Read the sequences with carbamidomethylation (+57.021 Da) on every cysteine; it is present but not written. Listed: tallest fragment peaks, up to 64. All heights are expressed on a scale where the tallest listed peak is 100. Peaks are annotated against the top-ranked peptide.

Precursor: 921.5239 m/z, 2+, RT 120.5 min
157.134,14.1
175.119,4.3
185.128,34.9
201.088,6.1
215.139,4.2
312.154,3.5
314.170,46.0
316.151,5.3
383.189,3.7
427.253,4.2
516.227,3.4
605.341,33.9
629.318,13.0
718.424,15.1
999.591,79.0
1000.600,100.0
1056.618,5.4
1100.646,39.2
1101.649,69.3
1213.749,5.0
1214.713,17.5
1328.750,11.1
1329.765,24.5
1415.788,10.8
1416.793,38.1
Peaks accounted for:
- y(1), 175.119
- y(5), 605.341
- y(6), 718.424
- y(9), 999.591
- y(10), 1100.646
- y(12), 1328.750
- y(13), 1415.788
- b(2), 185.128
- b(3), 314.170
- b(4), 427.253
- b(6), 629.318
- a(2), 157.134
- internal AE, 201.088
- internal IT, 215.139
- internal LSD, 316.151
Best hit: LAELSDITPALLPGYLR
Match probability: 0.99
Modifications: none | Error: +1.8 ppm | Backbone bonds with an ion: 10 of 16 | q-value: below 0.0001 | Neutral mass: 1841.033 Da

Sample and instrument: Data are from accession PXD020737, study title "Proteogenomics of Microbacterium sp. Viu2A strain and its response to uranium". The sample comes from Microbacterium sp. Conditions of this sample: strain: Viu2A. Proteolytic enzyme: trypsin. Instrument = Q Exactive HF.